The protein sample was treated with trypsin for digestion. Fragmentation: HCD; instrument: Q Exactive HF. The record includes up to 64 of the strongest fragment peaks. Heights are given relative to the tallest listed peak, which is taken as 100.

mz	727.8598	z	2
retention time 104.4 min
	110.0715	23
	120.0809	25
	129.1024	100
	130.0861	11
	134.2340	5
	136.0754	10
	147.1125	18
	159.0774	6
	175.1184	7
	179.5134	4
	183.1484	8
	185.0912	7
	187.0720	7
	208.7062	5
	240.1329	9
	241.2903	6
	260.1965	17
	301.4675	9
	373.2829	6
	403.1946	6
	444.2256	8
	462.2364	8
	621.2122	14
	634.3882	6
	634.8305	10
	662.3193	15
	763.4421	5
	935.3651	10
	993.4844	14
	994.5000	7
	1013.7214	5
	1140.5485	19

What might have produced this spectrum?
GEKFDDENFILK (0.99)

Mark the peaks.
imm. F	120.0809
y1-H2O	129.1024
y1-NH3	130.0861
y1	147.1125
a2	159.0774
b2	187.0720
y2	260.1965
y3	373.2829
b4-H2O	444.2256
b4	462.2364
y5	634.3882
y10 2+	634.8305
y6	763.4421
b8	935.3651
y8	993.4844
y9	1140.5485